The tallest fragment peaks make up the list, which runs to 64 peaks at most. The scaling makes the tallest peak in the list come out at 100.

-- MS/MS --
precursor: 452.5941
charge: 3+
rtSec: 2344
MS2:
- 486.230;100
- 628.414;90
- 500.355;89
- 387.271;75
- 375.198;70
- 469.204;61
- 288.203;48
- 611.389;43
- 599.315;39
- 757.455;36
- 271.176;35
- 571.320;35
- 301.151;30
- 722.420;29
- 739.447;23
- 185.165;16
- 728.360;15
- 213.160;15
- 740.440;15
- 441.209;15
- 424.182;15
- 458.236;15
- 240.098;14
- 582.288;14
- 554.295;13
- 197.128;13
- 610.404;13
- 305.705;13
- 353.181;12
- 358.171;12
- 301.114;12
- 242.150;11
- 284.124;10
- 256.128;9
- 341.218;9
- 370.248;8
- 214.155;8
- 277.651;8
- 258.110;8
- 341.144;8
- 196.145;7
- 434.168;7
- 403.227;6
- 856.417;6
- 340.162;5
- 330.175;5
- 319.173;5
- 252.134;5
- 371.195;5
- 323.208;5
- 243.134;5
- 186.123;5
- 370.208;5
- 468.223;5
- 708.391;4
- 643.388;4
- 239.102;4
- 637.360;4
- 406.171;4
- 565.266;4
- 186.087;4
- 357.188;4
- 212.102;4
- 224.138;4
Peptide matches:
1. [Carbamidomethyl]-KDGQIEQLVLR (75%)
2. K[Carbamidomethyl]DGQIEQLVLR (15%)
The peaks do not settle the modification site.
From protein: Inactive rhomboid protein 2 (RHBDF2, Q6PJF5)
Interpreted peaks, taking the likeliest candidate: {"486.230": "b4", "628.414": "y5", "500.355": "y4", "387.271": "y3", "469.204": "b4-NH3", "288.203": "y2", "611.389": "y5-NH3", "599.315": "b5", "757.455": "y6", "271.176": "y2-NH3", "571.320": "a5", "301.151": "b2", "739.447": "y6-H2O", "185.165": "internal LV-CO", "728.360": "b6", "213.160": "internal LV", "458.236": "a4", "240.098": "internal EQ-H2O", "582.288": "b5-NH3", "353.181": "internal QIE-H2O", "358.171": "b3", "301.114": "internal DGQ", "242.150": "internal QI", "284.124": "b2-NH3", "341.218": "internal QLV", "370.248": "y3-NH3", "214.155": "internal QI-CO", "258.110": "internal EQ", "341.144": "b3-NH3", "856.417": "b7", "340.162": "b3-H2O", "330.175": "a3", "371.195": "internal QIE", "243.134": "internal IE", "186.123": "b1", "468.223": "b4-H2O", "186.087": "internal GQ"}

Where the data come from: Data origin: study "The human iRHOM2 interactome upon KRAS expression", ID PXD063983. Organism of origin: Homo sapiens. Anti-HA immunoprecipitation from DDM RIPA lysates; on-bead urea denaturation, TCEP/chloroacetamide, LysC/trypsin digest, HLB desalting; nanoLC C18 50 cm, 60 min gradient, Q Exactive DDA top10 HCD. The sample: material: cells (anti-HA immunoprecipitate); genotype: HA-iRhom2 wild type; treatment: GFP control; medium: DMEM high glucose with 10% FBS; extract: anti-HA pull-down, on-bead tryptic digest. Protease for the digest: trypsin. Fragmentation by HCD; spectra measured on Q Exactive.